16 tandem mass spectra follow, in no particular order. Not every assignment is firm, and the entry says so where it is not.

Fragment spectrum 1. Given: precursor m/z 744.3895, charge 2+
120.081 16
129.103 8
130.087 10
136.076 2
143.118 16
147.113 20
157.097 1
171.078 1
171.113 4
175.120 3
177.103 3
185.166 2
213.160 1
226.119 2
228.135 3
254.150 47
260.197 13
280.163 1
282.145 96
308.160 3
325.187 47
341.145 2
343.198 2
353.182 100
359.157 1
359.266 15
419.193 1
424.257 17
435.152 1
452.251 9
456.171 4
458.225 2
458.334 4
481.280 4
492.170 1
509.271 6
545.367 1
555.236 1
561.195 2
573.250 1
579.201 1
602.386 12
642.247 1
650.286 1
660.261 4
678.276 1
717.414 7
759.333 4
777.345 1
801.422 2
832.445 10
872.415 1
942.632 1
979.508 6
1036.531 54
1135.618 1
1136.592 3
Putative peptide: (pyro)-QGIAVGFDDGSVVIK [99%]
Calculated mass: 1486.7668 Da; Precursor mass error: -1.6 ppm; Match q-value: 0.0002; Order not fixed by the main ion series: Q1-I3
Annotation:
- y1, 147.113
- y2, 260.197
- y3, 359.266
- y4, 458.334
- y5, 545.367
- y6, 602.386
- y7, 717.414
- y8, 832.445
- y9, 979.508
- y10, 1036.531
- b3, 282.145
- b4, 353.182
- b5, 452.251
- b6, 509.271
- y1-H2O, 129.103
- y1-NH3, 130.087
- a3, 254.150
- a4, 325.187
- a5, 424.257
- a6, 481.280
- internal GI-CO, 143.118
- internal VG, 157.097
- internal GI, 171.113
- internal VI-CO, 185.166
- internal VI, 213.160
- internal AVG, 228.135
- internal GSVV, 343.198
- internal DGSV, 359.157
- internal VGFD, 419.193
- internal GFDD, 435.152
- immonium F, 120.081

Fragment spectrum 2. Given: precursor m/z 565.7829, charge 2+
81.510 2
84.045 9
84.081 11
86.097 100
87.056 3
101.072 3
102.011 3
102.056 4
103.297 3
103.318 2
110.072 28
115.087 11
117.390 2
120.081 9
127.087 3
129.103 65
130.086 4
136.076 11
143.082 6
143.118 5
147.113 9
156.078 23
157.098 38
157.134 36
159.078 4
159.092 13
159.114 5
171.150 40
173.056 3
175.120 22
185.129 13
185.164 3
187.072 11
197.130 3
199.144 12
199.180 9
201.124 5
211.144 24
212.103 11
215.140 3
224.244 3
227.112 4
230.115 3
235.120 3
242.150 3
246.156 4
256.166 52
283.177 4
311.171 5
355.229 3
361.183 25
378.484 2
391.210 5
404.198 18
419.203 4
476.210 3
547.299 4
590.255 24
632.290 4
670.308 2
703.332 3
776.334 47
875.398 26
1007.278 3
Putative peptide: GVVVWNDGER [99%]
Calculated mass: 1129.5516 Da; Precursor mass error: -0.3 ppm; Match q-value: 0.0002; Order not fixed by the main ion series: G1-V2, G8-E9
Annotation:
- y1, 175.120
- y3, 361.183
- y4, 476.210
- y5, 590.255
- y6, 776.334
- y7, 875.398
- b2, 157.098
- b3, 256.166
- a2, 129.103
- immonium E-H2O, 84.045
- immonium N, 87.056
- immonium E, 102.056
- immonium W, 159.092

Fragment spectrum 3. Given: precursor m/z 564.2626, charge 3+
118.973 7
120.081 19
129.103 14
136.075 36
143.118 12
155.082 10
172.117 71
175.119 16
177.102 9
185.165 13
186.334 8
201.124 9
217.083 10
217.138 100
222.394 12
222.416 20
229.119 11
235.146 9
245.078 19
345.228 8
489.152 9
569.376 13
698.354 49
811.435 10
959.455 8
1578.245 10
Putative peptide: MLDEDEFLSEHGIR [90%]
Calculated mass: 1689.7668 Da; Precursor mass error: -0.5 ppm; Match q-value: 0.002; Order not fixed by the main ion series: M1-F7, S9-H11, G12-I13
Annotation:
- y1, 175.119
- y3, 345.228
- y6, 698.354
- y7, 811.435
- a2, 217.138
- immonium F, 120.081

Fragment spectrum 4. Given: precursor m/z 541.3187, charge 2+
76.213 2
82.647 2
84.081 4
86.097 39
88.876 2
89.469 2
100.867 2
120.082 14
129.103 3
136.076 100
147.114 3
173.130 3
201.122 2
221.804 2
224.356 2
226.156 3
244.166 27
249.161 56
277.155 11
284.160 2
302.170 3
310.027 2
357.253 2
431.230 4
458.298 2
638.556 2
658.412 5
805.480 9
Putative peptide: YLFSITLPK [99%]
Calculated mass: 1080.6219 Da; Precursor mass error: +0.8 ppm; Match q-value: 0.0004; Order not fixed by the main ion series: Y1-L2, S4-I5
Annotation:
- y1, 147.114
- y2, 244.166
- y3, 357.253
- y4, 458.298
- y6, 658.412
- y7, 805.480
- b2, 277.155
- y1-H2O, 129.103
- y2-H2O, 226.156
- a2, 249.161
- internal SI-CO, 173.130
- internal SI, 201.122
- internal SIT-H2O, 284.160
- internal SIT, 302.170
- immonium K-NH3, 84.081
- immonium L/I, 86.097
- immonium F, 120.082
- immonium Y, 136.076

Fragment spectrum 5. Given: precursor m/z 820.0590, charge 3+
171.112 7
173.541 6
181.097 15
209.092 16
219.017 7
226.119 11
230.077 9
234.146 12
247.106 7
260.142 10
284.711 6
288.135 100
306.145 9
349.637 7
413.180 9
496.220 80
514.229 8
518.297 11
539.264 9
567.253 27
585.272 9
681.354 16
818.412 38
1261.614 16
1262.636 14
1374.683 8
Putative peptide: (pyro)-QPFGTAAANDQLGADTVHYGNLSK [90%]
Calculated mass: 2457.1561 Da; Precursor mass error: -0.4 ppm; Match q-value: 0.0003; Order not fixed by the main ion series: Q1-P2, F3-G4, A7-Q11, G13-V17, G20-L22, S23-K24
Annotation:
- y2, 234.146
- y5, 518.297
- y6, 681.354
- y7, 818.412
- y12, 1261.614
- y13, 1374.683
- b2, 209.092
- b4, 413.180
- b5, 514.229
- b6, 585.272
- b5-H2O, 496.220
- b6-H2O, 567.253
- a2, 181.097
- internal LG, 171.112
- internal ND, 230.077
- internal FGT-H2O, 288.135
- internal FGT, 306.145

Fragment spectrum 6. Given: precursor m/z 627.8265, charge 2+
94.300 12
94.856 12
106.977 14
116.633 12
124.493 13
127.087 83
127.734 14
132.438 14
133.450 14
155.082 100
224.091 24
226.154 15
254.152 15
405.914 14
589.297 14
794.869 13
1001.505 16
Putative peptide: GPVAQNVADQGAK [90%]
Calculated mass: 1253.6364 Da; Precursor mass error: +1.6 ppm; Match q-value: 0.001; Order not fixed by the main ion series: G1-P2, A4-V7, A8-K13
Annotation:
- y6, 589.297
- y10, 1001.505
- b2, 155.082
- b3, 254.152
- a2, 127.087
- a3, 226.154

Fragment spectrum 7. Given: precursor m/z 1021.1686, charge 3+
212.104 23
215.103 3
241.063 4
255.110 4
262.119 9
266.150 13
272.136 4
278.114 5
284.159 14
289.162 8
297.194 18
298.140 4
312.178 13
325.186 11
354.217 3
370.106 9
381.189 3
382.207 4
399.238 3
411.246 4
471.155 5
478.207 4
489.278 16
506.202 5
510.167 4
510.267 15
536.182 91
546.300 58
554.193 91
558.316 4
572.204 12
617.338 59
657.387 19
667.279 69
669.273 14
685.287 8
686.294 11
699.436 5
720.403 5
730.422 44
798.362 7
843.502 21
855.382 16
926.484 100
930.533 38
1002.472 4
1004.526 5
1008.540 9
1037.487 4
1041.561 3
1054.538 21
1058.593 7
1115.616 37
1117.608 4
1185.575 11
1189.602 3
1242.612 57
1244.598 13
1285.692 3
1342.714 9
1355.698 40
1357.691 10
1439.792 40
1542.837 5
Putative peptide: GFGFNYSTYNSPVSTPGGLGQSLLAGSINR [90%]
Calculated mass: 3060.4941 Da; Precursor mass error: -3.3 ppm; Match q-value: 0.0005; Order not fixed by the main ion series: G1-G3, F4-Y6, S7-T15, P16-L19, S27-I28, N29-R30
Annotation:
- y2, 289.162
- y4, 489.278
- y5, 546.300
- y6, 617.338
- y7, 730.422
- y8, 843.502
- y9, 930.533
- y10, 1058.593
- y11, 1115.616
- y11²⁺, 558.316
- y15, 1439.792
- y15²⁺, 720.403
- b3, 262.119
- b6, 686.294
- y2-NH3, 272.136
- y10-NH3, 1041.561
- y21-NH3²⁺, 1004.526
- b5-NH3, 506.202
- b6-NH3, 669.273
- internal PGG, 212.104
- internal SPV-H2O, 266.150
- internal SPV, 284.159
- internal PGGL, 325.186
- internal PGGLG, 382.207
- internal PGGLGQ, 510.267

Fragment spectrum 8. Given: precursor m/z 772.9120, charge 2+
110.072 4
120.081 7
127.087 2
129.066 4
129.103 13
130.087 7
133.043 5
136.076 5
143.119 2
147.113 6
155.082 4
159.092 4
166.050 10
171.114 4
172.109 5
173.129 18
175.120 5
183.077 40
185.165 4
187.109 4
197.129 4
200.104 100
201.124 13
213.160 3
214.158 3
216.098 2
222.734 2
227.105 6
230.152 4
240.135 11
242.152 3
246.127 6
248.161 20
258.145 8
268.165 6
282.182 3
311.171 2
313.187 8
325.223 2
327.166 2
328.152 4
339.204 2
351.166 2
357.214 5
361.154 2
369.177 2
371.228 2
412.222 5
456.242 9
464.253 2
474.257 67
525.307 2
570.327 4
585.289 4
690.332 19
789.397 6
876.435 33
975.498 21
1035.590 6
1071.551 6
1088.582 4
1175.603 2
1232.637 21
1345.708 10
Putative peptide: AQIGSLVSVSEPETK [99%]
Calculated mass: 1543.8094 Da; Precursor mass error: +0.1 ppm; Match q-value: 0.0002; Order not fixed by the main ion series: A1-Q2, S10-E11, P12-E13
Annotation:
- y1, 147.113
- y2, 248.161
- y4, 474.257
- y6, 690.332
- y7, 789.397
- y8, 876.435
- y9, 975.498
- y10, 1088.582
- y11, 1175.603
- y12, 1232.637
- y13, 1345.708
- b2, 200.104
- b3, 313.187
- b6, 570.327
- b11, 1071.551
- y1-H2O, 129.103
- y1-NH3, 130.087
- y2-H2O, 230.152
- y4-H2O, 456.242
- y5-H2O, 585.289
- b2-NH3, 183.077
- a2, 172.109
- internal IG-CO, 143.119
- internal IG, 171.114
- internal SL-CO, 173.129
- internal LV-CO, 185.165
- internal VS, 187.109
- internal SL, 201.124
- internal LV, 213.160
- internal EP, 227.105
- internal IGS-H2O, 240.135
- internal QI, 242.152
- internal IGS, 258.145
- internal PET, 328.152
- internal GSLV, 357.214
- internal IGSL, 371.228

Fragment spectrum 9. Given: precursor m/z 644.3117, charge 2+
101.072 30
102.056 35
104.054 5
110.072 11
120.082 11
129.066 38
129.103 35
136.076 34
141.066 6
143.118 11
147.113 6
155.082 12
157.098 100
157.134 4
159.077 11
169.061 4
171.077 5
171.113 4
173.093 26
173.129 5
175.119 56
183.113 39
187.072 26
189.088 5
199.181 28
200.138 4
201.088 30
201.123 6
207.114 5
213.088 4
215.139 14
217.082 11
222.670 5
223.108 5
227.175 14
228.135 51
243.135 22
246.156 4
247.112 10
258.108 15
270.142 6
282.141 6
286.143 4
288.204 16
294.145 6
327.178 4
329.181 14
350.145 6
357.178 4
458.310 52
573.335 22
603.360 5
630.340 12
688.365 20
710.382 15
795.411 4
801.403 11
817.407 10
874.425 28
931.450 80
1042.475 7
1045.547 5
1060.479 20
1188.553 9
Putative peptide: VGAEGGEDDGLLR [99%]
Calculated mass: 1286.6103 Da; Precursor mass error: -1.1 ppm; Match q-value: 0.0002; Order not fixed by the main ion series: G10-L11
Annotation:
- y1, 175.119
- y2, 288.204
- y4, 458.310
- y5, 573.335
- y6, 688.365
- y7, 817.407
- y8, 874.425
- y9, 931.450
- y12, 1188.553
- b2, 157.098
- b3, 228.135
- b4, 357.178
- y10-H2O, 1042.475
- a2, 129.103
- a3, 200.138
- a4, 329.181
- internal GA-CO, 101.072
- internal GA, 129.066
- internal GL-CO, 143.118
- internal EG-CO, 159.077
- internal EG-H2O, 169.061
- internal GL, 171.113
- internal AE-CO, 173.093
- internal EG, 187.072
- internal LL-CO, 199.181
- internal AE, 201.088
- internal LL, 227.175
- internal GAE, 258.108
- immonium E, 102.056

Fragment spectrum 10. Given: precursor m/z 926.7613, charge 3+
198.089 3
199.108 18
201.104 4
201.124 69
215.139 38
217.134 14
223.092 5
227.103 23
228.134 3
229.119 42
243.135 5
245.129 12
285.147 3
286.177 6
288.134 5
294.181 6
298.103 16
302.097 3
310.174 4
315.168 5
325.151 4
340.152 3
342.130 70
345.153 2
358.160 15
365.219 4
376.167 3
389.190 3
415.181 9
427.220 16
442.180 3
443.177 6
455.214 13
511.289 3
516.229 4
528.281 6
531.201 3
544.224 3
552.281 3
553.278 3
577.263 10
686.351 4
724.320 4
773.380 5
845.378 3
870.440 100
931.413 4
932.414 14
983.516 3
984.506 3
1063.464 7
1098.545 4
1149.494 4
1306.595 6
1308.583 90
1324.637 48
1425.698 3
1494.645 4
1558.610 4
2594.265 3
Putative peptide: TIASGVDGDSYTWTPEDLPSGTYAFK [99%]
Calculated mass: 2777.2708 Da; Precursor mass error: -3.1 ppm; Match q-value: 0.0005; Order not fixed by the main ion series: T1-I2, S4-W13, P15-E16, F25-K26
Annotation:
- y2, 294.181
- y3, 365.219
- y4, 528.281
- y5²⁺, 315.168
- y6, 686.351
- y7, 773.380
- y8, 870.440
- y9, 983.516
- y10, 1098.545
- y12, 1324.637
- y13, 1425.698
- b2, 215.139
- b3, 286.177
- b6-H2O, 511.289
- b12-H2O, 1149.494
- internal EDL-H2O, 340.152
- internal PED, 342.130
- internal EDL, 358.160
- internal TPED, 443.177
- internal PEDL, 455.214
- internal PSGTYA, 577.263

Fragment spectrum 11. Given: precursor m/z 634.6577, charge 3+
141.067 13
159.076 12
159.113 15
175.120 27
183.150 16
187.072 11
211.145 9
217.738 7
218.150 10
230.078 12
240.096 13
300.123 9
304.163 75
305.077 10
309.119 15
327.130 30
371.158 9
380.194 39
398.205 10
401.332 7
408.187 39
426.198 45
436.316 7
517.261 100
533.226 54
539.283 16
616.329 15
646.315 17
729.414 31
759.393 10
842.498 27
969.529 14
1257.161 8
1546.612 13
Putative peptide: GENDEFLKPIIIGGDER [90%]
Calculated mass: 1900.9531 Da; Precursor mass error: -0.9 ppm; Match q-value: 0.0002; Order not fixed by the main ion series: G1-E2, N3-K8, P9-I10, G13-D15
Annotation:
- y1, 175.120
- y2, 304.163
- y5, 533.226
- y6, 646.315
- y7, 759.393
- y9, 969.529
- b2, 187.072
- a2, 159.076
- internal GGD, 230.078

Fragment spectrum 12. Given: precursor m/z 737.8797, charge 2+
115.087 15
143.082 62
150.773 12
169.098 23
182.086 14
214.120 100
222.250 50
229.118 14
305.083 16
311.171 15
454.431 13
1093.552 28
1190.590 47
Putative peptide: AAAAPPMSAANLYAR [90%]
Calculated mass: 1473.7398 Da; Precursor mass error: +3.4 ppm; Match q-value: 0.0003; Order not fixed by the main ion series: P6-R15
Annotation:
- y10, 1093.552
- y11, 1190.590
- b2, 143.082
- b3, 214.120
- a2, 115.087
- internal AP, 169.098
- internal AAAP, 311.171

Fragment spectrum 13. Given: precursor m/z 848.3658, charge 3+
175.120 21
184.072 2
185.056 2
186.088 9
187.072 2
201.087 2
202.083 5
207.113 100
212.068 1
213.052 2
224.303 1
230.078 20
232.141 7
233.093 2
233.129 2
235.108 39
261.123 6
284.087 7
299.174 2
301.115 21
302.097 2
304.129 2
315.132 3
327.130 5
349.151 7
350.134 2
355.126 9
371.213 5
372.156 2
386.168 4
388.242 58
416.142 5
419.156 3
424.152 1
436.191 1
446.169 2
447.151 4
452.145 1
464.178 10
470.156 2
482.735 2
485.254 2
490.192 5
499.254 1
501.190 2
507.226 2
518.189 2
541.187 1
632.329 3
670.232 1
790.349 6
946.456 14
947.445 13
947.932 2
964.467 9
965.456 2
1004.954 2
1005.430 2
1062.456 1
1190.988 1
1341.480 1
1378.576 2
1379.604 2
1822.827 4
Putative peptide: YANDADAENAIANMDGQEFDGRR [90%]
Calculated mass: 2542.0779 Da; Precursor mass error: -0.9 ppm; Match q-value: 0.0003; Order not fixed by the main ion series: Y1-A2, E8-D15, G16-D20, G21-R22
Annotation:
- y1, 175.120
- y3, 388.242
- y8, 964.467
- y8²⁺, 482.735
- y16, 1822.827
- y17²⁺, 947.445
- y18²⁺, 1004.954
- b2, 235.108
- b3, 349.151
- b4, 464.178
- y3-NH3, 371.213
- y4-H2O, 485.254
- y5-H2O, 632.329
- y8-H2O, 946.456
- y9-NH3, 1062.456
- y12-NH3, 1378.576
- b4-H2O, 446.169
- b4-NH3, 447.151
- b5-NH3, 518.189
- a2, 207.113
- internal AN, 186.088
- internal DA, 187.072
- internal AE, 201.087
- internal ND-CO, 202.083
- internal ND, 230.078
- internal NAI, 299.174
- internal AND, 301.115
- internal DAD, 302.097
- internal AEN, 315.132
- internal ANDA, 372.156
- internal AENA, 386.168
- internal NDAD, 416.142

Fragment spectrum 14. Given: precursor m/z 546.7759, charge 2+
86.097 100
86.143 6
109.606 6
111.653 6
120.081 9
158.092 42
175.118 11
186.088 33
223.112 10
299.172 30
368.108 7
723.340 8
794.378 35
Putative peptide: NAIAFGTQDR [90%]
Calculated mass: 1091.5360 Da; Precursor mass error: +1.2 ppm; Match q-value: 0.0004; Order not fixed by the main ion series: N1-A2, F5-D9
Annotation:
- y1, 175.118
- y6, 723.340
- y7, 794.378
- b2, 186.088
- b3, 299.172
- a2, 158.092
- immonium L/I, 86.097
- immonium F, 120.081

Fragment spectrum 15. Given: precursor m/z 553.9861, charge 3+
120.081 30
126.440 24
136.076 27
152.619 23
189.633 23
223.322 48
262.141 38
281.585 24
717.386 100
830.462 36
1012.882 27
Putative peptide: LLAHPNALIGEIGVDK [60%]
Annotation:
- y2, 262.141
- y7, 717.386
- y8, 830.462

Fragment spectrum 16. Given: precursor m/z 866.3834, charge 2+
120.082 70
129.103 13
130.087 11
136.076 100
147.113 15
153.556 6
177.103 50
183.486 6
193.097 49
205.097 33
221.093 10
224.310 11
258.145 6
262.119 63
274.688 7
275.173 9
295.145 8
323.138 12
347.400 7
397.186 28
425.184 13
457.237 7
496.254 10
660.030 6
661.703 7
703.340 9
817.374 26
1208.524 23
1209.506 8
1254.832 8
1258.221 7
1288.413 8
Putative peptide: GFGYVDFENNDQAQK [99%]
Calculated mass: 1730.7536 Da; Precursor mass error: -0.8 ppm; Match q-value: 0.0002; Order not fixed by the main ion series: G1-F2, D6-E8, N10-A13
Annotation:
- y1, 147.113
- y2, 275.173
- y6, 703.340
- y7, 817.374
- y10, 1208.524
- b2, 205.097
- b3, 262.119
- b4, 425.184
- y1-H2O, 129.103
- y1-NH3, 130.087
- y2-NH3, 258.145
- y4-NH3, 457.237
- a2, 177.103
- a4, 397.186
- internal GY-CO, 193.097
- internal GY, 221.093
- immonium F, 120.082
- immonium Y, 136.076

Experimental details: The origin of the sample is Sordaria macrospora. Mycelium grown 3 days in BMM, biotin pulse; lysis, Strep-Tactin affinity capture of biotinylated proteins, SDS-PAGE, in-gel trypsin digestion, C18 StageTips; nanoLC C18 on Q Exactive HF, data-dependent top10 HCD; MaxQuant LFQ. Protein digestion was performed with trypsin. Acquisition instrument: Q Exactive HF. Processing: isotope clusters collapsed and converted to charge 1; other peaks left as measured.